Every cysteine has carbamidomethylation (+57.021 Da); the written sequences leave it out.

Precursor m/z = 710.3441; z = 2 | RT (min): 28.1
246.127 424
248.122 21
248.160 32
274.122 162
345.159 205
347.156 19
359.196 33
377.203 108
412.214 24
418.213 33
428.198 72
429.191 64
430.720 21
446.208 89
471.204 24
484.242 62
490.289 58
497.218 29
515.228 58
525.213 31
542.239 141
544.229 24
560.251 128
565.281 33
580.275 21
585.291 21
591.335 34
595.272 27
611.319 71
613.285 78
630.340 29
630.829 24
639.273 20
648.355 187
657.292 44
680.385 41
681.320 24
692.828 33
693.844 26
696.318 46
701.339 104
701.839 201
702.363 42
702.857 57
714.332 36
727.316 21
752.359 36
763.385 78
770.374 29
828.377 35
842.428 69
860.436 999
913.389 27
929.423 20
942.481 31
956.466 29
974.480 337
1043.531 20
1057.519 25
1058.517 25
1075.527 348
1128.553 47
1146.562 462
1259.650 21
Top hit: CIATNPDGTIETK (secure)
Elemental formula: C58H98N16O23S
Calculated mass: 1418.6711 Da
Matched intensity: 78%
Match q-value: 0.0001
Stretches of unproven order: T12-K13
Matched peaks:
| m/z | ion |
|---|---|
| 246.13 | a2+ |
| 248.16 | y2+ |
| 274.12 | b2+ |
| 345.16 | b3+ |
| 359.20 | y3-H2O+ |
| 377.20 | y3+ |
| 418.21 | a4+ |
| 428.20 | b4-H2O+ |
| 430.72 | y8++ |
| 446.21 | b4+ |
| 484.24 | internal PDGTI |
| 490.29 | y4+ |
| 542.24 | b5-H2O+ |
| 560.25 | b5+ |
| 591.34 | y5+ |
| 613.29 | internal PDGTIE |
| 630.34 | y6-H2O+ |
| 648.36 | y6+ |
| 701.34 | precursor-H2O++ |
| 763.39 | y7+ |
| 842.43 | y8-H2O+ |
| 860.44 | y8+ |
| 956.47 | y9-H2O+ |
| 974.48 | y9+ |
| 1057.52 | y10-H2O+ |
| 1058.52 | y10-H2O+ M+1 |
| 1075.53 | y10+ |
| 1128.55 | y11-H2O+ |
| 1146.56 | y11+ |
| 1259.65 | y12+ |

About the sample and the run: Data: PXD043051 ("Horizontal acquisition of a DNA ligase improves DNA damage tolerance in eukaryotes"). The specimen is from Adineta vaga. Conditions of this sample: material: whole animal soluble protein extract. The digesting enzyme was trypsin. Acquired on timsTOF Pro.